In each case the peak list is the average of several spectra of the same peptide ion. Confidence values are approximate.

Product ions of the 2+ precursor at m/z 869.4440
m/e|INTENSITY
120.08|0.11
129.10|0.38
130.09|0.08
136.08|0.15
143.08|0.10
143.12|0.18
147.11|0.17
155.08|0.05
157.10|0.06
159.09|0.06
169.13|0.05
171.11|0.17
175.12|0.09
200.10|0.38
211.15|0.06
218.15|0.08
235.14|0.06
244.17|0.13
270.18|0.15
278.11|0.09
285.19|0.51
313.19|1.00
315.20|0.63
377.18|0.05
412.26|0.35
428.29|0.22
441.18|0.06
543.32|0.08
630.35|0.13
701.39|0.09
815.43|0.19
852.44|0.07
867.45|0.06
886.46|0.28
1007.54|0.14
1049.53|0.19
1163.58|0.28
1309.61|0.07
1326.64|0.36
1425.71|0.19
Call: (+43.01)-VGIVYNYANASDLPAK (prob. 0.99)
PTMs: carbamylation on the N-terminus | Cleavages seen: 15 of 15 | Order taken from the database: none
Identified fragments: y1 +K at 147.11, y2 +A at 218.15, y3 +P at 315.20, y4 +L at 428.29, y5 +D at 543.32, y6 +S at 630.35, y7 +A at 701.39, y8 +N at 815.43, y9 +A at 886.46, y10 +Y at 1049.53, y11 +N at 1163.58, y12 +Y at 1326.64, y13 +V at 1425.71, b1 +(+43.01)-V at 143.08, b2 +G at 200.10, b3 +I at 313.19, b4 +V at 412.26, y1-H2O at 129.10, y1-NH3 at 130.09, y12-NH3 at 1309.61, a3 at 285.19, int. GI-CO at 143.12, int. GI at 171.11, int. LP at 211.15, int. GIV at 270.18, int. YN at 278.11, int. VYN at 377.18, int. YNY at 441.18, Y immonium at 136.08

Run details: The specimen is from Escherichia coli. Which fragmentation method? HCD.